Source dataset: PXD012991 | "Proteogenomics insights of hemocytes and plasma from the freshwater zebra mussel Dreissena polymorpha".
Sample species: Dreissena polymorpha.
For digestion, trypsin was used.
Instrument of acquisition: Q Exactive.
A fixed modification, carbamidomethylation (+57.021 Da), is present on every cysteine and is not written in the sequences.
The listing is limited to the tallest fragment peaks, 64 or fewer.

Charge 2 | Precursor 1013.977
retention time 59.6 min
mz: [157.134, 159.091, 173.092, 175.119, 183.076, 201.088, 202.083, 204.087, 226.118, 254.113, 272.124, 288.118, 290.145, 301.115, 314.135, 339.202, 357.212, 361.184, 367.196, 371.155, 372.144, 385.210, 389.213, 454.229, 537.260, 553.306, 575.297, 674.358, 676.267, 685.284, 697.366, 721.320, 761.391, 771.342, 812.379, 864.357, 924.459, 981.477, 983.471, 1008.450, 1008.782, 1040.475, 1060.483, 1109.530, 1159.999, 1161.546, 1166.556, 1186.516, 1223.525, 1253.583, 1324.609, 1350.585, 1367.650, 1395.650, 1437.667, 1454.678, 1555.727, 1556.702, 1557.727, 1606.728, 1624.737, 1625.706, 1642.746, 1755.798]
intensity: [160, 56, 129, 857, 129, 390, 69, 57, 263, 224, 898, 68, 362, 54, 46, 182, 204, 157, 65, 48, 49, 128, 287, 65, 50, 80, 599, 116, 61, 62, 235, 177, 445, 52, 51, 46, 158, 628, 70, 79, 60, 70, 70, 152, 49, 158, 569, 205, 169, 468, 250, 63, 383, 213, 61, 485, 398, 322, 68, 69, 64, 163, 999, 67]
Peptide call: EAAISTSNSGQGYSVWVDR
Estimated confidence: 99%
Alternative assignments: n/a
Mods: none; Calculated mass: 2025.9392 Da; Intensity explained: 72%; Bond coverage: 17 of 18; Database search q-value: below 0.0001; Protein: Glucosylceramidase (DPMN_085471, A0A9D4BLY6); Location: 46-64; Observed mass: 2025.939 Da
Fragment ions:
y(15): 1642.75
b(3): 272.12
y(1): 175.12
y(8): 981.48
y(4): 575.30
y(10): 1166.56
y(13): 1454.68
y(11): 1253.58
y(6): 761.39
y(14): 1555.73
b(2): 201.09
y(12): 1367.65
y(2): 290.15
y(3): 389.21
b(3)-H2O: 254.11
a(4): 357.21
y(15)-NH3: 1625.71
y(7): 924.46
y(9): 1109.53
a(2): 173.09
b(2)-H2O: 183.08
b(4): 385.21
y(5): 674.36
int(SN): 202.08
y(16): 1755.80
b(4)-H2O: 367.20
b(5)-H2O: 454.23
y(15)-H2O: 1624.74
y(12)-NH3: 1350.59
y(13)-NH3: 1437.67
immonium W: 159.09